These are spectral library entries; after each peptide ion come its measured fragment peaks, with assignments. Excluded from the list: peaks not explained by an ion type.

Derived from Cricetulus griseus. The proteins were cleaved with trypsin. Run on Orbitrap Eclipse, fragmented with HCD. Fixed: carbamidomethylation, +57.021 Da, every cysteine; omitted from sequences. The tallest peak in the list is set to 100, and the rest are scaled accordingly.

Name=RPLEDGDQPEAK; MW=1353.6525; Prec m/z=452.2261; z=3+
#M/Z, I(rel), annotation
147.113, 22, y1
173.055, 8, internal-DG
175.119, 10, b3-H2O++
199.107, 9, internal-PE-CO
218.149, 49, y2
222.626, 28, y4++
227.104, 13, internal-PE
254.161, 38, b2
277.648, 11, y5-H2O++
298.140, 16, internal-PEA
306.161, 13, b5++
329.179, 12, y3-H2O
347.191, 12, y3
367.244, 53, b3
383.180, 9, b7-H2O++
392.185, 9, b7++
444.244, 100, y4
496.287, 34, b4
554.287, 13, y5-H2O
555.278, 33, y5-NH3
611.315, 28, b5
650.323, 16, b6-H2O
668.333, 27, b6
687.327, 10, y6
744.349, 8, y7
765.344, 13, b7-H2O
783.367, 50, b7
How sure: 90%

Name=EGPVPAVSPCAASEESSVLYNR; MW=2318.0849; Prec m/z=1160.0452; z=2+
#M/Z, I(rel), annotation
169.097, 15, internal-PA
175.118, 6, y1
266.113, 17, b3-H2O
268.165, 18, internal-VPA
284.123, 13, b3
289.162, 8, y2
355.197, 65, a4
365.179, 12, b4-H2O
383.193, 13, b4
452.224, 15, y3
462.233, 5, b5-H2O
533.271, 15, b6-H2O
551.278, 12, b6
565.307, 16, y4
622.355, 12, a7
632.338, 5, b7-H2O
650.348, 26, b7
719.372, 6, b8-H2O
737.381, 20, b8
751.406, 4, y6
791.863, 15, y14++
835.376, 5, y15++
835.874, 8, y15++ 13C
838.436, 11, y7
959.944, 6, y18-H2O++
960.451, 11, y18-NH3++
967.482, 8, y8
968.955, 92, y18++
1067.024, 4, y20++
1067.525, 9, y20++ 13C
1096.530, 8, y9
1136.552, 4, b12
1183.559, 20, y10
1254.590, 16, y11
1325.645, 7, y12
1485.658, 8, y13
1565.708, 5, y14-NH3
1582.714, 100, y14
1652.727, 4, y15-NH3
1669.750, 95, y15
1768.817, 22, y16
1839.849, 7, y17
1840.866, 10, y17 13C
1936.907, 74, y18
How sure: 99%